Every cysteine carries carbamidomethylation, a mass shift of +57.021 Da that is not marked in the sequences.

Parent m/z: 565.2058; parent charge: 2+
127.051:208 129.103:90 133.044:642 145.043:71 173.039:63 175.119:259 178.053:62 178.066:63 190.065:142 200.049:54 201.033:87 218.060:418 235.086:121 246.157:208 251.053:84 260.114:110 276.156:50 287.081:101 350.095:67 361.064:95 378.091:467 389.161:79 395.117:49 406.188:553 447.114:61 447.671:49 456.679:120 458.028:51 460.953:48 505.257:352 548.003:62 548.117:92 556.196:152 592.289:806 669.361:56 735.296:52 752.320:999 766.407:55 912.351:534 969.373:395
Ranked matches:
* CGCCSVCAR | high, 99%
Intensity explained: 79%
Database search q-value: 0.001
Protein: Insulin-like growth factor-binding protein 2 (IGFBP2, P18065)
Species: Homo sapiens
Precursor neutral mass: 1128.397 Da
Specificity: one end was not made by the enzyme
Order not shown by the fragments: none
Identified fragments:
133.044 → a1
175.119 → y1
190.065 → a2
200.049 → b2-H2O
218.060 → b2
246.157 → y2
350.095 → a3
378.091 → b3
389.161 → y3-NH3
406.188 → y3
447.671 → y7-H2O 2+
456.679 → y7 2+
505.257 → y4
556.196 → p-H2O 2+
592.289 → y5
735.296 → y6-NH3
752.320 → y6
912.351 → y7
969.373 → y8

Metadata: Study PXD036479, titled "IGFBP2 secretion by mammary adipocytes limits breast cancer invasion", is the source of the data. Source species: Homo sapiens. Conditions of this sample: material: conditioned medium; extract: GFP-trap immunoprecipitation after DTBP cross-linking. Cleaved with trypsin. Instrument and fragmentation method: Q Exactive HF, HCD.